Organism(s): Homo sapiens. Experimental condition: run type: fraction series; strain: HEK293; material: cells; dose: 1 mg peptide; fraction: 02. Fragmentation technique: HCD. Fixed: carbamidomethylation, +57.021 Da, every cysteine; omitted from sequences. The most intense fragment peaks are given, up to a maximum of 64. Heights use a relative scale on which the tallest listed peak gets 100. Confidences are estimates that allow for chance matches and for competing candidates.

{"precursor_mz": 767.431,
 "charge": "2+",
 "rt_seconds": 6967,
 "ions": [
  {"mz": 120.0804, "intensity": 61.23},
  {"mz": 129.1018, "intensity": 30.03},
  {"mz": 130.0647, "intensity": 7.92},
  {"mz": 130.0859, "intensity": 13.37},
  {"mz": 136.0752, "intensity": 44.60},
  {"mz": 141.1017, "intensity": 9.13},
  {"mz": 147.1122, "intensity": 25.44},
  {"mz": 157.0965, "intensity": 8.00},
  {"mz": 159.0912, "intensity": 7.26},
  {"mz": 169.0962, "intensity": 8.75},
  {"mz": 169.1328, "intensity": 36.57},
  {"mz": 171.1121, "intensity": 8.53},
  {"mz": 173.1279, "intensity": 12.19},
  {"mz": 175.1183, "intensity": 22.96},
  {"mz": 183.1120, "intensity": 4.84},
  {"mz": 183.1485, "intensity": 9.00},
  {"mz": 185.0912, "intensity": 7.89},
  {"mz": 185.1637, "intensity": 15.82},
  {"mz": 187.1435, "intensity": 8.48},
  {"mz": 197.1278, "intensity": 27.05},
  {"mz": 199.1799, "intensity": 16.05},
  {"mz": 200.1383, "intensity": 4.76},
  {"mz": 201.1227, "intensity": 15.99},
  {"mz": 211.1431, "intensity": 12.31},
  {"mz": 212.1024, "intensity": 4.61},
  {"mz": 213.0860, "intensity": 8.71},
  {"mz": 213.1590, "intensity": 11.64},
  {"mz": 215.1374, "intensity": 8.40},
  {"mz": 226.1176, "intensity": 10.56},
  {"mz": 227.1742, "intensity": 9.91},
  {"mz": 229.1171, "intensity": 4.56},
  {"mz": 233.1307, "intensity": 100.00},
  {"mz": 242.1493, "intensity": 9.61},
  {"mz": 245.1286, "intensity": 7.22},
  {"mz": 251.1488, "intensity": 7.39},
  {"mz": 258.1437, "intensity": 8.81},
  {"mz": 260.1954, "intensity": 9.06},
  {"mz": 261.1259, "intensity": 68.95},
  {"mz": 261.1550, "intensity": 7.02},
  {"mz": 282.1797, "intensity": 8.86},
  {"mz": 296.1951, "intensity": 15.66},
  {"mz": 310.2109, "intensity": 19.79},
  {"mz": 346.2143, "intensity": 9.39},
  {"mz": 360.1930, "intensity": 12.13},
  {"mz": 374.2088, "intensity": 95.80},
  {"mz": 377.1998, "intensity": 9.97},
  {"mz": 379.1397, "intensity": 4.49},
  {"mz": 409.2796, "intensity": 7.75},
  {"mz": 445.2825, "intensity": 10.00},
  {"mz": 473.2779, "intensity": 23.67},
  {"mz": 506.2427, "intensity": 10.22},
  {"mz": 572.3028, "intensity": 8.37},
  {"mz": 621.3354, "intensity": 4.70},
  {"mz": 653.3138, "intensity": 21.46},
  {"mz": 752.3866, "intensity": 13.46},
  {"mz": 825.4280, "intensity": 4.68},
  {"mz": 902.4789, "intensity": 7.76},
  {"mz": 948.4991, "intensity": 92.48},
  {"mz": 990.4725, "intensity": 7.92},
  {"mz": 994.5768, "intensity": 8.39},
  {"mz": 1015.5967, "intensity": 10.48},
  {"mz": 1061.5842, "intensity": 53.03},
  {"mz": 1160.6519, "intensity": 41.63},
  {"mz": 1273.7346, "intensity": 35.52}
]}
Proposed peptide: M(+15.99)ILVLPVVFETEK
Estimated confidence: confident, 99%
Elemental formula: C72H120N14O20S | Source protein: Mitochondrial import receptor subunit TOM22 homolog (TOMM22, Q9NS69) | Protein's organism: Homo sapiens | Measured neutral mass: 1532.847 Da
Peak labels: {"imm(F)": 120.0804, "y1-H2O": 129.1018, "y1-NH3": 130.0859, "y1": 147.1122, "LP-CO internal": 183.1485, "LV-CO internal": 185.1637, "b2-CH4SO": 197.1278, "IL-CO internal": 199.1799, "LP internal": 211.1431, "LV internal": 213.1590, "IL internal": 227.1742, "a2": 233.1307, "y2-H2O": 258.1437, "b2": 261.1259, "PVV internal": 296.1951, "b3-CH4SO": 310.2109, "a3": 346.2143, "b3": 374.2088, "y3": 377.1998, "b4-CH4SO": 409.2796, "a4": 445.2825, "b4": 473.2779, "y4": 506.2427, "PVVFE internal": 572.3028, "y5": 653.3138, "y6": 752.3866, "y8": 948.4991, "y9": 1061.5842, "y10": 1160.6519, "y11": 1273.7346}